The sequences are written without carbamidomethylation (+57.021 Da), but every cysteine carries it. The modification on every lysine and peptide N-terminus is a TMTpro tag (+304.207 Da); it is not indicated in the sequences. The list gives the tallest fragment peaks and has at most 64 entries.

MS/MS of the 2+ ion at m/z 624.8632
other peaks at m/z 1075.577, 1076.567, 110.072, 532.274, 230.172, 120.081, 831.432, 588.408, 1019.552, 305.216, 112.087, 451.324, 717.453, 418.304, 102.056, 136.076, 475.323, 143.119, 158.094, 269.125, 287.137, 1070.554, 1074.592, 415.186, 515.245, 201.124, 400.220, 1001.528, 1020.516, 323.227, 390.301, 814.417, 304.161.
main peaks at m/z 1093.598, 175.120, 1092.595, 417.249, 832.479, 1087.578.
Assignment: LGLEDLER - 0.99
Formula: C48[13C]7H94N12[15N]2O18
Precursor error: +5.8 ppm
Share of listed intensity explained: 46%
Cleavages seen: 7 of 7
Protein: Phosphatidylinositide phosphatase SAC2 (Inpp5f, Q8CDA1)
Protein positions: 667-674
Species: Mus musculus
Assigned peaks: 102.056: imm(E), 112.087: imm(R-17), 158.094: y1-17, 175.120: y1, 287.137: y2-17, 304.161: y2, 305.216: cleaved tag, 390.301: a1, 400.220: y3-17, 415.186: int GLED, 417.249: y3, 418.304: b1, 475.323: b2, 515.245: y4-17, 532.274: y4, 588.408: b3, 717.453: b4, 831.432: y7, 832.479: b5, 1074.592: b7

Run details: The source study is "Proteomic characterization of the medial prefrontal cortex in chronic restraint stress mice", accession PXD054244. The biological source of the sample is Mus musculus. The sample: material: medial prefrontal cortex. enzyme=trypsin. Spectra from Orbitrap Fusion Lumos.